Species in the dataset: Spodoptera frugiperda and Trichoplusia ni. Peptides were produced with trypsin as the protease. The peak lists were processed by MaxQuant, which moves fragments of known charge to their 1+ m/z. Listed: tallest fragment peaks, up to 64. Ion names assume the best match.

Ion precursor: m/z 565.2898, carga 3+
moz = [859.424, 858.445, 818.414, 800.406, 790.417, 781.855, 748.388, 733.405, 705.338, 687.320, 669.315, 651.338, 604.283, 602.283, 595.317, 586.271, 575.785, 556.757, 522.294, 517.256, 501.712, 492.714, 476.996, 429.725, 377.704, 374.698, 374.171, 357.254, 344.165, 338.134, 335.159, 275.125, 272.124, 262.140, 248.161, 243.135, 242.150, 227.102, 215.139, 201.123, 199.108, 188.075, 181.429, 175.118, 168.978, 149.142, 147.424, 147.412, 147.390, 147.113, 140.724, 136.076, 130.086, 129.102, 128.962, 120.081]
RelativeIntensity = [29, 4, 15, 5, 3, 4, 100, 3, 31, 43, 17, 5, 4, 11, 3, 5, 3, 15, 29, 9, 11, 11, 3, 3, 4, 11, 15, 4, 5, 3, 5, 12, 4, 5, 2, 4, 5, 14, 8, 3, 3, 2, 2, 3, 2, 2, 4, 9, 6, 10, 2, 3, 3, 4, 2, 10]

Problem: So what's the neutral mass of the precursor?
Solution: 1692.848 Da, found by subtracting 1.00728 from the m/z and multiplying the difference by 3.

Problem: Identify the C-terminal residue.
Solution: It is lysine (K).

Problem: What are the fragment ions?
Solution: 120.081 is immonium F | 129.102 is y(1)-H2O | 130.086 is y(1)-NH3 | 147.113 is y(1) | 199.108 is int PE-CO | 215.139 is int TL | 227.102 is int PE | 242.150 is int LQ | 243.135 is int LE | 262.140 is y(2) | 275.125 is b(2) | 344.165 is b(6)-H2O(2+) | 374.171 is int PEF | 374.698 is y(6)(2+) | 429.725 is y(7)-H2O(2+) | 517.256 is b(4) | 522.294 is y(4) | 586.271 is b(5)-H2O | 602.283 is int PEFID | 604.283 is b(5) | 651.338 is y(5) | 687.320 is b(6)-H2O | 705.338 is b(6) | 748.388 is y(6) | 790.417 is a(7) | 800.406 is b(7)-H2O | 818.414 is b(7) | 858.445 is y(7)-H2O | 859.424 is y(7)-NH3

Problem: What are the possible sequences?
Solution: HHLESTLQPEFIDK (confidence 99%)

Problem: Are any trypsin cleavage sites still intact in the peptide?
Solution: It has none.

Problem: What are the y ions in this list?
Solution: y1, y2, y4, y5 and y6.

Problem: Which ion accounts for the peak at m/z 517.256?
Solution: m/z 517.256: b(4), the first 4 residues (HHLE), charge 1+.

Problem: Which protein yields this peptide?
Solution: FAST kinase domain-containing protein 4 (LOC113493386, A0A7E5VFX6, Trichoplusia ni), residues 363 to 376.